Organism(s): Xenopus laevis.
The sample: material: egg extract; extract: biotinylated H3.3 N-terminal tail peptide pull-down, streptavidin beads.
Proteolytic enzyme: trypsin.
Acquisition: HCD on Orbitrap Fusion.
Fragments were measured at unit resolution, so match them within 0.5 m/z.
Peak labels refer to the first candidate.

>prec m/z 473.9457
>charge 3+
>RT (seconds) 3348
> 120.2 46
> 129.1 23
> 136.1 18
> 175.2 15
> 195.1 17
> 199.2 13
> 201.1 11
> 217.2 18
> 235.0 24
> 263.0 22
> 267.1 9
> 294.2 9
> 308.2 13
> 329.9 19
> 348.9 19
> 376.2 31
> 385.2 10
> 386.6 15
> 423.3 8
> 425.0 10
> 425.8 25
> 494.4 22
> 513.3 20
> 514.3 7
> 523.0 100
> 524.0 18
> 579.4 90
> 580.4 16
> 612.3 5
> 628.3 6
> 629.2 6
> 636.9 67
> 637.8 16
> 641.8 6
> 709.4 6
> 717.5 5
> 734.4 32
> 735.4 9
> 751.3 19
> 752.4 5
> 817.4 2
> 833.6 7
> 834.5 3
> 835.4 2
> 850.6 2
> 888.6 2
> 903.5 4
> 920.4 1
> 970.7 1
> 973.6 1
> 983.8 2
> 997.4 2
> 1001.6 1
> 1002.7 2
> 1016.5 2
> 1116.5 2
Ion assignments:
mz,ion
175.2,y1 +R
385.2,y3 +LP
751.3,y6 +PIR
850.6,y7 +V
425.8,y7++
494.4,y8++ +H
329.9,y8+++
523.0,y9++ +G
348.9,y9+++
579.4,y10++ +L
386.6,y10+++
636.9,y11++ +D
425.0,y11+++
263.0,b2 +FD
217.2,b4++ +LG
734.4,y6-NH3
833.6,y7-NH3
235.0,a2
376.2,b3 or y6++
120.2,immonium F
735.4,y6-NH3 isotope
752.4,y6 isotope
834.5,y7-NH3 isotope
Suggested sequence: FDLGHVPIRLPR
Confidence: 0.99
Next best: -
Elemental formula: C66H106N20O15
Backbone bonds with an ion: 8 of 11
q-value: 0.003
Neutral mass: 1418.815 Da
Order not fixed by the main ion series: P7-R9, L10-P11